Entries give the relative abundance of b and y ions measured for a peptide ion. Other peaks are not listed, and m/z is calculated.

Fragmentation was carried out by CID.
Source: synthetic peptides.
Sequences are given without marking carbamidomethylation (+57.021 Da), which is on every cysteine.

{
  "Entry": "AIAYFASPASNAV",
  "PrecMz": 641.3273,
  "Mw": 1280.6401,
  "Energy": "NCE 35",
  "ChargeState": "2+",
  "mz_values": [558.288, 724.366, 863.426, 566.297, 419.229, 716.357, 1164.568, 1093.531, 1026.489, 256.166, 892.456, 979.488, 390.198, 303.166, 645.320, 461.235, 185.128, 189.123, 1097.526, 821.419, 637.334, 1210.610],
  "intensity_values": [1000, 745, 610, 450, 340, 320, 188, 127, 118, 111, 103, 80, 52, 48, 47, 23, 18, 15, 14, 11, 2, 1],
  "label": ["y6", "b7", "y9", "b5", "b4", "y8", "b12", "b11", "y10", "b3", "b9", "b10", "y4", "y3", "y7", "y5", "b2", "y2", "y11", "b8", "b6", "y12"]
}

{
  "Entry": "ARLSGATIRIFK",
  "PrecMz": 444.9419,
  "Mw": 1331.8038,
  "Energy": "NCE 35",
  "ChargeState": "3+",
  "mz_values": [593.856, 463.780, 520.322, 556.320, 676.450, 553.340, 563.366, 389.253, 485.283, 657.368, 147.113, 294.181, 338.729, 777.498, 496.798, 407.265, 424.771, 329.188, 631.391, 428.262, 228.146, 341.230, 278.664, 453.282, 770.452, 243.145, 905.557, 992.589, 282.187, 171.118, 385.730, 848.535, 1039.637, 1105.673, 926.553],
  "intensity_values": [1000, 264, 246, 114, 78, 61, 60, 52, 51, 44, 38, 33, 29, 27, 26, 23, 16, 15, 15, 15, 13, 9, 8, 8, 7, 2, 2, 2, 1, 1, 1, 1, 1, 1, 1],
  "label": ["b11^2", "b9^2", "b10^2", "b6", "y5", "y10^2", "y4", "y6^2", "b5", "b7", "y1", "y2", "y5^2", "y6", "y9^2", "y3", "y7^2", "b7^2", "y11^2", "b4", "b2", "b3", "b6^2", "y8^2", "b8", "b5^2", "y8", "y9", "y4^2", "b3^2", "b8^2", "y7", "b10", "y10", "b9"]
}

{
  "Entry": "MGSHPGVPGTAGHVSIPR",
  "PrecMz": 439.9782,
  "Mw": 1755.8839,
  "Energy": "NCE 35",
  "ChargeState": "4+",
  "mz_values": [542.622, 364.537, 546.301, 666.303, 448.918, 333.655, 413.160, 497.775, 523.615, 672.873, 429.208, 472.288, 396.186, 571.356, 494.604, 284.121, 418.741, 469.264, 567.234, 382.181, 385.256, 383.222, 528.265, 354.711, 595.836, 624.346, 496.735, 397.560, 272.172, 410.692, 510.213, 765.437, 286.182, 458.219, 593.775, 461.216, 313.179, 189.069, 820.377, 175.119, 708.415, 525.245, 236.648, 236.810, 686.825, 1049.483, 994.543, 207.084, 276.101, 643.309, 193.132],
  "intensity_values": [1000, 648, 277, 149, 142, 89, 55, 50, 47, 39, 37, 35, 26, 22, 21, 17, 15, 14, 14, 14, 13, 12, 11, 11, 11, 10, 8, 7, 7, 7, 6, 6, 5, 4, 4, 4, 3, 3, 2, 2, 2, 1, 1, 1, 1, 1, 1, 1, 1, 1, 1],
  "label": ["y17^3", "y11^3", "y11^2", "b7", "y14^3", "b7^2", "b4", "y10^2", "y16^3", "y14^2", "b14^3", "y4", "b13^3", "y5", "y15^3", "b6^2", "y8^2", "y9^2", "b6", "b8^2", "y3", "y7^2", "b17^3", "y6^2", "y12^2", "y13^2", "b11^2", "y12^3", "y2", "b9^2", "b5", "y7", "y5^2", "b15^3", "b13^2", "b10^2", "y9^3", "b2", "b9", "y1", "y6", "b12^2", "y4^2", "y6^3", "b15^2", "b12", "y10", "b4^2", "b3", "b14^2", "y3^2"]
}

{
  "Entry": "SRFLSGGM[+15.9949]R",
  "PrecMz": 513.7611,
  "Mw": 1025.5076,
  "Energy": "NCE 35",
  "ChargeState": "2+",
  "mz_values": [504.293, 783.382, 244.140, 852.403, 523.229, 175.119, 636.313, 392.195, 436.197, 705.368, 470.245, 591.325, 391.209, 648.346, 426.705, 262.118, 379.176, 322.154, 296.166, 939.483, 324.677, 353.188, 218.602],
  "intensity_values": [1000, 104, 65, 57, 48, 46, 43, 42, 36, 25, 24, 23, 18, 13, 12, 11, 11, 4, 4, 3, 1, 1, 1],
  "label": ["b4", "y7", "b2", "b8", "y5", "y1", "y6", "y7^2", "y4", "b7", "y8^2", "b5", "b3", "b6", "b8^2", "y5^2", "y3", "y2", "b5^2", "y8", "b6^2", "b7^2", "y4^2"]
}

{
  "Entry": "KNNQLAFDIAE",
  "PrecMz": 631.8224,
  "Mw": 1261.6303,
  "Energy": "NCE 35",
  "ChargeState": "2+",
  "mz_values": [558.296, 1044.547, 816.436, 669.368, 598.331, 594.277, 522.777, 447.209, 219.098, 1115.584, 931.463, 665.314, 485.247, 778.398, 466.235, 332.182, 1020.500, 357.188, 906.457, 243.145, 1134.543, 408.722, 335.188, 299.669],
  "intensity_values": [1000, 756, 581, 469, 365, 355, 349, 316, 277, 266, 243, 235, 123, 101, 77, 54, 20, 20, 16, 12, 8, 7, 5, 4],
  "label": ["b10^2", "b9", "b7", "b6", "b5", "y5", "b9^2", "y4", "y2", "b10", "b8", "y6", "b4", "y7", "b8^2", "y3", "y9", "b3", "y8", "b2", "y10", "b7^2", "b6^2", "b5^2"]
}

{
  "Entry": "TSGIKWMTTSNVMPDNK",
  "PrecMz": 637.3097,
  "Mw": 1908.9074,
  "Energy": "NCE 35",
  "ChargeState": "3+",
  "mz_values": [604.276, 604.292, 473.235, 653.827, 619.281, 719.347, 703.344, 817.387, 861.421, 905.455, 673.367, 804.407, 547.271, 503.237, 882.408, 261.156, 904.419, 359.193, 767.873, 1006.503, 553.761, 452.713, 453.231, 825.387, 832.910, 409.197, 487.287, 376.183, 712.321, 1093.535, 1005.467, 189.087, 244.147, 1207.578, 1306.646, 1106.515, 337.187, 246.108, 237.121],
  "intensity_values": [1000, 1000, 682, 666, 453, 390, 167, 161, 149, 104, 97, 88, 77, 72, 67, 65, 62, 55, 53, 53, 52, 47, 47, 43, 41, 39, 31, 31, 30, 26, 21, 15, 15, 14, 14, 8, 7, 6, 2],
  "label": ["y5", "b11^2", "y4", "b12^2", "y11^2", "b13^2", "y6", "y7", "y15^2", "b8", "b6", "b7", "b10^2", "y9^2", "b16^2", "y2", "y8", "b4", "b14^2", "b9", "y10^2", "y8^2", "b8^2", "b15^2", "y14^2", "y7^2", "b5", "y3", "y12^2", "b10", "y9", "b2", "b5^2", "b11", "b12", "y10", "b6^2", "b3", "y4^2"]
}

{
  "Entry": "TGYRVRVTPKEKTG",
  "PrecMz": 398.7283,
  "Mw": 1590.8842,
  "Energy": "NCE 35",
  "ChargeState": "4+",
  "mz_values": [472.609, 467.267, 579.841, 434.225, 497.619, 478.612, 506.291, 644.362, 386.896, 159.076, 424.258, 311.847, 330.190, 429.910, 430.248, 367.209, 305.182, 372.224, 562.320, 515.793, 177.087, 659.372, 344.198, 287.168, 508.298, 478.241, 557.833, 281.663, 339.201, 278.164, 217.616, 322.140, 239.624, 289.158, 760.420, 153.095, 717.415, 933.526, 859.488, 245.142, 733.410, 254.145],
  "intensity_values": [1000, 455, 139, 137, 121, 91, 70, 63, 61, 61, 56, 51, 51, 40, 40, 36, 34, 33, 32, 26, 24, 10, 10, 9, 8, 8, 8, 7, 7, 4, 3, 2, 2, 1, 1, 1, 1, 1, 1, 1, 1, 1],
  "label": ["b12^3", "b8^2", "b10^2", "y4", "y13^3", "y12^3", "b13^3", "b11^2", "b10^3", "b2", "y11^3", "b8^3", "y6^2", "b11^3", "y8^2", "b6^2", "y3", "y10^3", "y5", "b9^2", "y2", "y6", "b9^3", "y8^3", "y9^2", "b4", "y10^2", "y5^2", "y9^3", "b7^3", "y4^2", "b3", "b4^2", "b5^2", "y7", "y3^2", "y12^2", "b8", "y8", "b6^3", "b6", "y7^3"]
}

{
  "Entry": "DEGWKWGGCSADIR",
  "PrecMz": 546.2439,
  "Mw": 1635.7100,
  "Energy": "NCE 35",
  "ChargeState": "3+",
  "mz_values": [696.828, 575.277, 245.077, 288.203, 668.317, 675.264, 561.299, 488.178, 511.230, 474.267, 403.230, 302.098, 361.169, 418.190, 802.352, 721.330, 616.273, 916.395, 835.373, 458.701, 582.232, 538.716, 617.751, 859.373, 430.190, 389.679, 281.153, 175.119, 401.680, 1021.452, 778.351, 1076.425, 731.806, 761.349, 202.119, 308.640, 1163.458, 1149.547],
  "intensity_values": [1000, 226, 147, 140, 101, 93, 79, 62, 59, 41, 30, 27, 20, 15, 11, 10, 10, 10, 9, 8, 8, 8, 7, 7, 7, 6, 6, 6, 5, 5, 5, 4, 2, 1, 1, 1, 1, 1],
  "label": ["y12^2", "y10^2", "b2", "y2", "y11^2", "b12^2", "y5", "b4", "y9^2", "y4", "y3", "b3", "y6^2", "y8^2", "b6", "y6", "b5", "b8", "y8", "b8^2", "b10^2", "b9^2", "b11^2", "b7", "b7^2", "y7^2", "y5^2", "y1", "b6^2", "y9", "y7", "b9", "b13^2", "y13^2", "y3^2", "b5^2", "b10", "y10"]
}

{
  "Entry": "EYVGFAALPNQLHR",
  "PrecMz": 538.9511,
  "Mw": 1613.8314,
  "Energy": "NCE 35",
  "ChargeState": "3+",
  "mz_values": [510.291, 612.336, 474.772, 661.870, 583.825, 439.254, 382.712, 293.113, 392.182, 764.416, 449.203, 425.262, 312.178, 743.402, 175.119, 213.135, 738.346, 851.430, 596.271, 948.483, 948.537, 667.309, 667.363, 877.500],
  "intensity_values": [1000, 771, 227, 183, 110, 98, 56, 10, 8, 6, 6, 2, 2, 2, 1, 1, 1, 1, 1, 1, 1, 1, 1, 1],
  "label": ["y9^2", "y11^2", "y8^2", "y12^2", "y10^2", "y7^2", "y6^2", "b2", "b3", "y6", "b4", "y3", "y2", "y13^2", "y1", "y3^2", "b7", "b8", "b5", "b9", "y8", "b6", "y5", "y7"]
}

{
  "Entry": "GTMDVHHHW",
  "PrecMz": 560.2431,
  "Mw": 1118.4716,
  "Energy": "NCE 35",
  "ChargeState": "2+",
  "mz_values": [458.198, 479.215, 641.271, 616.274, 342.156, 481.208, 915.389, 778.330, 504.212, 205.097, 415.688, 715.342, 531.732, 358.175, 405.144, 830.369, 159.076, 961.410, 290.117, 321.139],
  "intensity_values": [1000, 646, 411, 383, 369, 345, 295, 277, 205, 202, 189, 169, 123, 109, 104, 102, 61, 40, 30, 8],
  "label": ["b8^2", "y3", "b6", "y4", "y2", "y7^2", "b8", "b7", "b5", "y1", "y6^2", "y5", "y8^2", "y5^2", "b4", "y6", "b2", "y7", "b3", "b6^2"]
}